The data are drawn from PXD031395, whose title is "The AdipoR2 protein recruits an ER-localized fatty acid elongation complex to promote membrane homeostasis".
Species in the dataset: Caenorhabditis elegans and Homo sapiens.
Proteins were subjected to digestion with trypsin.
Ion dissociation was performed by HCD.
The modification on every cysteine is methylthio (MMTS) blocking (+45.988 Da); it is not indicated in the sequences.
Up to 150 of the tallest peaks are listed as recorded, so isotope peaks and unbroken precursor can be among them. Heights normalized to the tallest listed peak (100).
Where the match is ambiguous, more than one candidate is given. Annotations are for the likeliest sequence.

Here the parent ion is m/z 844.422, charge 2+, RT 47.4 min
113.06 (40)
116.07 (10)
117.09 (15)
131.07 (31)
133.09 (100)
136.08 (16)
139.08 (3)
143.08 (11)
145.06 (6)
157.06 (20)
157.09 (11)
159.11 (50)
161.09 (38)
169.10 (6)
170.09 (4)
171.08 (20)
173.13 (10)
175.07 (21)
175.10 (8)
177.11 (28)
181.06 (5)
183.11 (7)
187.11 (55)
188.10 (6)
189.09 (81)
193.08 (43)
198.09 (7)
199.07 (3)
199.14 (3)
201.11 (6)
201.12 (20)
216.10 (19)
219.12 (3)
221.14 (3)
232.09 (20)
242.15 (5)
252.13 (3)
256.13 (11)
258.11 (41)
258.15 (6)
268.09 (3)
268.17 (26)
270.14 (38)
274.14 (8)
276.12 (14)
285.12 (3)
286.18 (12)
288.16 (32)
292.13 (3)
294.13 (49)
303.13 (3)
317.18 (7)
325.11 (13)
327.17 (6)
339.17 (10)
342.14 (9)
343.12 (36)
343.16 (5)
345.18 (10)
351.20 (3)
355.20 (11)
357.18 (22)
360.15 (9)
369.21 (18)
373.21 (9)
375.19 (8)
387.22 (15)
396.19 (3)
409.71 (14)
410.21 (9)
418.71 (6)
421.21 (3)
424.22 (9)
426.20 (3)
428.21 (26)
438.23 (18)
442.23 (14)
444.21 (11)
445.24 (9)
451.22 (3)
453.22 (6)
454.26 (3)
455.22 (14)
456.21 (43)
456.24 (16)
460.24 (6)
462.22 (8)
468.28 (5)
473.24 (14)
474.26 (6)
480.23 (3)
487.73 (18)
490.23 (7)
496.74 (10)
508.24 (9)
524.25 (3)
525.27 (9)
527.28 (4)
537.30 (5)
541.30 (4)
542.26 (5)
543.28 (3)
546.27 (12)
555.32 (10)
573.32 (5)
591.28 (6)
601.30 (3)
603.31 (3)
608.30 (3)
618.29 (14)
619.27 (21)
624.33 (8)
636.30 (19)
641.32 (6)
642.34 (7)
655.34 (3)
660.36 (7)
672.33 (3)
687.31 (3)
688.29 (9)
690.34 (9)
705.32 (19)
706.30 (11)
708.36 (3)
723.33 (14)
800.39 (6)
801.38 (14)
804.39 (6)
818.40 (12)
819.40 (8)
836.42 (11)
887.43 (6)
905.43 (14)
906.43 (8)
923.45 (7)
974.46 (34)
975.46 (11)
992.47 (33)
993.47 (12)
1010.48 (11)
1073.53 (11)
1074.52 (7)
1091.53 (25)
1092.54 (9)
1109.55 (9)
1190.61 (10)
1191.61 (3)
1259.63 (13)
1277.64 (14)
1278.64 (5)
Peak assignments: y2 +SS = 193.08, y3 +T = 294.13, y5 +SV = 480.23, b2 +QS = 216.10, b3 +S = 303.13, b4 +G = 360.15, b5 +L = 473.24, b6 +Y = 636.30, b7 +S = 723.33, b8 +L = 836.42, b9 +S = 923.45, b10 +S = 1010.48, b11 +V = 1109.55, y2-H2O = 175.07, y3-H2O = 276.12, y4-H2O = 375.19, y5-H2O = 462.22, y7-H2O = 660.36, b2-H2O = 198.09, b2-NH3 = 199.07, b3-H2O = 285.12, b4-H2O = 342.14, b4-NH3 = 343.12, b5-H2O = 455.22, b5-NH3 = 456.21, b6-H2O = 618.29, b6-NH3 = 619.27, b7-H2O = 705.32, b7-NH3 = 706.30, b8-H2O = 818.40, b9-H2O = 905.43, b10-H2O = 992.47, b11-H2O = 1091.53, b12-H2O = 1190.61, b13-H2O = 1277.64, a2 = 188.10, a5 = 445.24, a6 = 608.30, SSG internal = 232.09, SSV-H2O internal = 256.13, SGL internal = 258.15, SVV-H2O internal = 268.17, SLS-H2O internal = 270.14, SSV internal = 274.14, SVV internal = 286.18, SLS internal = 288.16, SSGL internal = 345.18, SSVV internal = 373.21, LSSV internal = 387.22, SGLY internal = 421.21, YSLS internal = 451.22, Y immonium = 136.08, b10-H2O isotope = 993.47, b11-H2O isotope = 1092.54, b12-H2O isotope = 1191.61, b13-H2O isotope = 1278.64
ID: QSSGLYSLSSVVSVTSS, probability 99%
Elemental formula: C71H118N18O29; Calculated monoisotopic mass: 1686.8312 Da; Precursor neutral mass: 1686.829 Da; Residues whose order the peaks leave open: Q1-S2, S13-V14